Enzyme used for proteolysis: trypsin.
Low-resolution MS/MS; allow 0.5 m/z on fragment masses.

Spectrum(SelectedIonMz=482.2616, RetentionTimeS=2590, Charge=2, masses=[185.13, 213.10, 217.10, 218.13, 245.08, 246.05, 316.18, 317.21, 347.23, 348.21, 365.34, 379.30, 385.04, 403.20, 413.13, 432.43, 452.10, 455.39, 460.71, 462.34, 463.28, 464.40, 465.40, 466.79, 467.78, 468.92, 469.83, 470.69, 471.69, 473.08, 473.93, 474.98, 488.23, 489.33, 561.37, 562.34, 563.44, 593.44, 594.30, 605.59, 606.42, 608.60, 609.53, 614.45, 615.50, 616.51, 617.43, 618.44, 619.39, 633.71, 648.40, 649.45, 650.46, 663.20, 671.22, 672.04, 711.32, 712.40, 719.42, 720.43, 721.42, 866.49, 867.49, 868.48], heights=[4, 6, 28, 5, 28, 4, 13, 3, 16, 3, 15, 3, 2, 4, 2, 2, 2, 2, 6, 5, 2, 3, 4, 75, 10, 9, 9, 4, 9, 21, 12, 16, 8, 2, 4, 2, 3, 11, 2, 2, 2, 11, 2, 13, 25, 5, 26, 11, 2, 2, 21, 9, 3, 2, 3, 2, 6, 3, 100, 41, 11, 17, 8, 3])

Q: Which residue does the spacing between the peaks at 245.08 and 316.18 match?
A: The residue matching the gap of 71.10 is alanine (A), residue mass 71.04.

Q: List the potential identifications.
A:
1. PFASVDSIK (0.99)

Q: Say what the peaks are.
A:
m/z 217.10: a2
m/z 245.08: b2
m/z 316.18: b3
m/z 347.23: y3
m/z 403.20: b4
m/z 462.34: y4
m/z 473.08: parent-18^2+
m/z 561.37: y5
m/z 617.43: b6
m/z 618.44: b6 M+1
m/z 648.40: y6
m/z 649.45: y6 M+1
m/z 719.42: y7
m/z 720.43: y7 M+1
m/z 866.49: y8
m/z 867.49: y8 M+1